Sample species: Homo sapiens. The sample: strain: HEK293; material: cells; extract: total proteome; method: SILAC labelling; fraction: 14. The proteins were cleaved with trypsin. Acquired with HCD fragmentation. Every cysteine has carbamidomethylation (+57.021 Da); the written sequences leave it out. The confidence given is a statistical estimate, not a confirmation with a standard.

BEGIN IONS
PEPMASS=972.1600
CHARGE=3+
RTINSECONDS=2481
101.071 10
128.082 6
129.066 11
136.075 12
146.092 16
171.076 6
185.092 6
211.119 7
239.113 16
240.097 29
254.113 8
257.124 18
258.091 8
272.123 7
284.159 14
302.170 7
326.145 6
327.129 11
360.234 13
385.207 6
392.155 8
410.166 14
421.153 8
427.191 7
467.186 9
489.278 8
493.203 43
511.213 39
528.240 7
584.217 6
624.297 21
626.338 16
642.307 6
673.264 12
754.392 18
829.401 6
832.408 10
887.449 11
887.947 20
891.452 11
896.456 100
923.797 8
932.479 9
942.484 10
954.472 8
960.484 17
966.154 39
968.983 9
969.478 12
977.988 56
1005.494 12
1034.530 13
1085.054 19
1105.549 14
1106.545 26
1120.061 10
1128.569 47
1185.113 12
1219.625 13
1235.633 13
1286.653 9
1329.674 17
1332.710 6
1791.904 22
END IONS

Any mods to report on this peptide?
No modifications to list.

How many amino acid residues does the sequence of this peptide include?
The peptide has 26 residues.

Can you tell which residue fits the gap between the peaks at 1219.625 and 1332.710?
The spacing comes out at 113.085. That corresponds to leucine or isoleucine (L/I), residue mass 113.084.

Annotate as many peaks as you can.
896.456 y16++
977.988 y17++
1128.569 y20++
966.154 prec-H2O+++
240.097 b2-NH3+
1106.545 y9+
1791.904 y16+
887.947 y16-NH3++
1085.054 y19++
754.392 y6+
257.124 b2+
1329.674 y24++
239.113 b2-H2O+
626.338 y5+
1105.549 b10-H2O+
284.159 internal TLS-H2O
1235.633 y22++
360.234 y3+
1219.625 y10+
1034.530 y18++
1185.113 y21++
1005.494 y8+
136.075 imm Y
969.478 y17-NH3++
891.452 y7+
327.129 b3-NH3+
887.449 y16-H2O++
101.071 a1+
1120.061 y20-NH3++
942.484 b9-H2O+
968.983 y17-H2O++
489.278 y4+
302.170 internal TLS
427.191 b4-H2O+
528.240 b5-H2O+
1332.710 y11+
642.307 b6-NH3+
185.092 internal PS
829.401 b8-H2O+
326.145 b3-H2O+

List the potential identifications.
QQSTTLSTLYPSTSSLLTNHQHEGRK - very high, 99%

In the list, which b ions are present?
b2.